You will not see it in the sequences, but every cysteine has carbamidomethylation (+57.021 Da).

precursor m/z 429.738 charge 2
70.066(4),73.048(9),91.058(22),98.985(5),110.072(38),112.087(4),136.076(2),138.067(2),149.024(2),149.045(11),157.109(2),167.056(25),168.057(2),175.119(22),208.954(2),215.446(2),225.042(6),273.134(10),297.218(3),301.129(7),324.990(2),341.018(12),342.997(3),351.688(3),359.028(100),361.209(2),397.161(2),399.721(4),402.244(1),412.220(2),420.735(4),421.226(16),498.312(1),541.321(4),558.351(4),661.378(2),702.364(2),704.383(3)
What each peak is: y1 = 175.12, y4 = 402.24, y6 = 702.36, y6++ = 351.69, y1-H2O = 157.11, precursor-H2O++ = 420.74, precursor-NH3++ = 421.23, H immonium = 110.07, R-NH3 immonium = 112.09, Y immonium = 136.08
Leading candidate: RHYAGVR
Estimated confidence: 90%
Chemical formula: C37H59N15O9
Intensity explained: 27%
Backbone bonds with an ion: 3 of 6
Organism: Frankia alni

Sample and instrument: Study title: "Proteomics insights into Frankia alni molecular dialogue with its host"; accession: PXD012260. The analysed material came from Frankia alni ACN14a. The sample was digested using trypsin. The data come from Q Exactive.